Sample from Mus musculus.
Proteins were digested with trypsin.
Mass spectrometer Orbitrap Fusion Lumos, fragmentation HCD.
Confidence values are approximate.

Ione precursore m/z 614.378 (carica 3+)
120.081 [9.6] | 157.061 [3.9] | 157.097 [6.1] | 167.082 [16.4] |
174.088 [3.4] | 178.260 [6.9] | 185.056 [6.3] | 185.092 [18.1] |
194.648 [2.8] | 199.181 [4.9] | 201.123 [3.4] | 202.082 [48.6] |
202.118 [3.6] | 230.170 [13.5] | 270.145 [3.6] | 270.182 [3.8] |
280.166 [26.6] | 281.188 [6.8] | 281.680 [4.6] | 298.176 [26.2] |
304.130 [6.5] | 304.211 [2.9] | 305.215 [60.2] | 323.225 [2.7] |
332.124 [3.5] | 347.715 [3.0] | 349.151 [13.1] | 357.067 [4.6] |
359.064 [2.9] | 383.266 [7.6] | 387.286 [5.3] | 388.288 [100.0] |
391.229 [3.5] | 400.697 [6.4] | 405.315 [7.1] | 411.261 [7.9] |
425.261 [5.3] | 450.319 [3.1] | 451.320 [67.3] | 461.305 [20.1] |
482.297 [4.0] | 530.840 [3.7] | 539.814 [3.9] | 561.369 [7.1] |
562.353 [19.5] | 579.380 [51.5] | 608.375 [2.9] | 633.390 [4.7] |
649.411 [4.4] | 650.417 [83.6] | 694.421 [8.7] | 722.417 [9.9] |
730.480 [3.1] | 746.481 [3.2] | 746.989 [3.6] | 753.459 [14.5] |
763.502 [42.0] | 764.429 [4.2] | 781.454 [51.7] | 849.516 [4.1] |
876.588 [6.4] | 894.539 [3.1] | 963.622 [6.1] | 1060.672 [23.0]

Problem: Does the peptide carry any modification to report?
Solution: Yes, the peptide has a TMTpro tag on K4 and a TMTpro tag on K11.

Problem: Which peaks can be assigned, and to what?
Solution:
* 451.32 = y(1)
* 579.38 = y(2)
* 650.42 = y(3)
* 763.50 = y(4)
* 876.59 = y(5)
* 963.62 = y(6)
* 1060.67 = y(7)
* 530.84 = y(7)++
* 746.99 = y(8)++
* 202.08 = b(2)
* 349.15 = b(3)
* 781.45 = b(4)
* 391.23 = b(4)++
* 539.81 = b(7)++
* 561.37 = y(2)-H2O
* 562.35 = y(2)-NH3
* 281.68 = y(2)-NH3++
* 633.39 = y(3)-NH3
* 746.48 = y(4)-NH3
* 185.06 = b(2)-NH3
* 332.12 = b(3)-NH3
* 764.43 = b(4)-NH3
* 174.09 = a(2)
* 753.46 = a(4)
* 608.38 = precursor-H2O+++
* 157.10 = int PS-CO
* 167.08 = int PS-H2O
* 185.09 = int PS
* 201.12 = int SL
* 280.17 = int PSL-H2O
* 298.18 = int PSL
* 411.26 = int PSLL
* 482.30 = int PSLLA
* 694.42 = int NFK[+304.2071]
* 730.48 = int K[+304.2071]PSL
* 120.08 = F immonium
* 305.22 = tag ion

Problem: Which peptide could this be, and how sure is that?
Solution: SNFK[+304.2071]PSLLAQK[+304.2071]
P(correct): 99%

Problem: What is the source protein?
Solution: AP-2 complex subunit mu (Ap2m1, P84091), residues 309 to 319.

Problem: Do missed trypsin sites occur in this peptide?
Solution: The peptide contains none.